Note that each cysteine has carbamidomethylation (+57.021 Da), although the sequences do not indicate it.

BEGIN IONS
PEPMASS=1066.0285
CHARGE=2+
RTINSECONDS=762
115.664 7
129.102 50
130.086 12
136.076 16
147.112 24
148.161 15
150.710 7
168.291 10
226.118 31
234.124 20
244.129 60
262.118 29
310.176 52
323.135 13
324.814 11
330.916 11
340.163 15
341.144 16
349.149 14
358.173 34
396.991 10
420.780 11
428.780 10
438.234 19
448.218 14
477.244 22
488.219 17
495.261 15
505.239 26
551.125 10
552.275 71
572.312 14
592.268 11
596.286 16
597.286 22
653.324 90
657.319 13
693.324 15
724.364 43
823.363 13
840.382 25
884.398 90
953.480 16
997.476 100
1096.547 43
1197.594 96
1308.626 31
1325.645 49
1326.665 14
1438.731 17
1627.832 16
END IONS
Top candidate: DKNFSTLQTVLCATGGGAYK [99%]
Mods: only the fixed ones
Molecular formula: C92H147N25O31S
Calculated monoisotopic mass: 2130.0416 Da
Mass error: +0.4 ppm
Matched intensity: 80%
Backbone bonds with an ion: 17 of 19
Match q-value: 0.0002
Precursor neutral mass: 2130.042 Da
Residues the ladder does not order: D1-K2, G17-A18
Peak identities: 129.102 [y1-H2O]; 130.086 [y1-NH3]; 136.076 [imm(Y)]; 147.112 [y1]; 226.118 [b2-H2O]; 234.124 [internal-NF-CO]; 244.129 [b2]; 262.118 [internal-NF]; 310.176 [y2]; 340.163 [b3-H2O]; 341.144 [b3-NH3]; 349.149 [internal-NFS]; 358.173 [b3]; 438.234 [y4]; 477.244 [a4]; 488.219 [b4-NH3]; 495.261 [y5]; 505.239 [b4]; 552.275 [y6]; 592.268 [b5]; 653.324 [y7]; 693.324 [b6]; 724.364 [y8]; 884.398 [y9]; 997.476 [y10]; 1096.547 [y11]; 1197.594 [y12]; 1308.626 [y13-NH3]; 1325.645 [y13]; 1438.731 [y14]

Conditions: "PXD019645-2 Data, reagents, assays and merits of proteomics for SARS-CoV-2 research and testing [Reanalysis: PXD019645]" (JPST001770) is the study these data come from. The protein sample was treated with trypsin for digestion. Mass spectrometer used: Orbitrap Fusion Lumos.